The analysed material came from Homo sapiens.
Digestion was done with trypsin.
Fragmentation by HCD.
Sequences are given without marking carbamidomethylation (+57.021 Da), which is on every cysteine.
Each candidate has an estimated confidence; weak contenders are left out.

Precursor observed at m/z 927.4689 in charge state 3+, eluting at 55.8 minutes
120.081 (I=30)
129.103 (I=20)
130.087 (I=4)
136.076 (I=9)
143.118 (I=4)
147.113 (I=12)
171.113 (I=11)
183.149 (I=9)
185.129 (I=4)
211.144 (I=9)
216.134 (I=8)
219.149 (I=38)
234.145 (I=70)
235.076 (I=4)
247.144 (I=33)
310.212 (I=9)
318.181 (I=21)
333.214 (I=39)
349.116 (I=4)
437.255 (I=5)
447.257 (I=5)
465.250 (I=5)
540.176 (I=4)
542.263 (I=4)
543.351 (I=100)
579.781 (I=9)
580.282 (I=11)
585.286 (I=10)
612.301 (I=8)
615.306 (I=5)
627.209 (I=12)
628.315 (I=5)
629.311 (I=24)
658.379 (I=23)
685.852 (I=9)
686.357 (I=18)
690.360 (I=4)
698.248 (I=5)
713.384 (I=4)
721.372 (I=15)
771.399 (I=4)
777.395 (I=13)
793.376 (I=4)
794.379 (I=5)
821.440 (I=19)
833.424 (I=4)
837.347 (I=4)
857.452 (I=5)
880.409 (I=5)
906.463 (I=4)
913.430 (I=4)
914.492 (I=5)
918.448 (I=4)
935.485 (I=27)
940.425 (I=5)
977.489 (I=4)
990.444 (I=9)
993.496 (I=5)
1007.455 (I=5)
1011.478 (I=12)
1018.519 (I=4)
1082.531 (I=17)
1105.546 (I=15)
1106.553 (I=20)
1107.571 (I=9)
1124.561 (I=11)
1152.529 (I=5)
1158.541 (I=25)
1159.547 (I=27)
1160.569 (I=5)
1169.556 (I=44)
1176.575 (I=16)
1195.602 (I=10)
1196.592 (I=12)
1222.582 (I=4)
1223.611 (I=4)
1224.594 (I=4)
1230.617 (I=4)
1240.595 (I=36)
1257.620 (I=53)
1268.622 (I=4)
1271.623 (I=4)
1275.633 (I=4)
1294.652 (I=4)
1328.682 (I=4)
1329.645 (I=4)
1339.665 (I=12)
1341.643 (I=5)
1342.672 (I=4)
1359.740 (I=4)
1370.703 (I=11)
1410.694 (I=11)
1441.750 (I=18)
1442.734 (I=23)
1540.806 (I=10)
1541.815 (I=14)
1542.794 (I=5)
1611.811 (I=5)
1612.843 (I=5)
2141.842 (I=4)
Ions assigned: y1 +K = 147.113 | y2 +S = 234.145 | y3 +V = 333.214 | y5 +PI = 543.351 | y6 +D = 658.379 | y7 +Y = 821.440 | y8 +N = 935.485 | y9 +M[Oxidation] = 1082.531 | y10 +S = 1169.556 | y10(2+) = 585.286 | y11 +A = 1240.595 | y12 +V = 1339.665 | y13 +A = 1410.694 | b2 +FV = 247.144 | b3 +A = 318.181 | b4 +F = 465.250 | b5 +Y = 628.315 | b7 +TK = 857.452 | b10 +GDE = 1158.541 | b10(2+) = 579.781 | b11 +V = 1257.620 | b11(2+) = 629.311 | b12 +I = 1370.703 | b12(2+) = 685.852 | b13 +A = 1441.750 | b13(2+) = 721.372 | b14 +V = 1540.806 | b22(2+) = 1224.594 | y1-H2O = 129.103 | y1-NH3 = 130.087 | y2-H2O = 216.134 | y8-NH3 = 918.448 | y9-CH4SO = 1018.519 | y10-NH3 = 1152.529 | y11-H2O = 1222.582 | y22-NH3(2+) = 1223.611 | b21-NH3(2+) = 1159.547 | a2 = 219.149 | a4 = 437.255 | internal VA-CO = 143.118 | internal VA = 171.113 | internal PI-CO = 183.149 | internal IA = 185.129 | internal PI = 211.144 | internal SM[Oxidation] = 235.076 | internal PIV = 310.212 | internal SM[Oxidation]N = 349.116 | internal M[Oxidation]NYD = 540.176 | immonium F = 120.081 | immonium Y = 136.076 | b10(2+) M+1 = 580.282 | b14 M+1 = 1541.815
Candidates: {"FVAFYTKGDEVIAVASM[Oxidation]NYDPIVSK": 0.99}
Modified residues: oxidation on M17
Molecular formula: C128H194N28O39S
Monoisotopic mass: 2779.3779 Da
Precursor mass error: +2.5 ppm
Cleavages seen: 19 of 24
From protein: Apoptosis-inducing factor 3 (AIFM3, Q96NN9)
Residues: 545-569
Species: Homo sapiens
Stretches of unproven order: F1-V2, T6-K7, G8-E10, P21-I22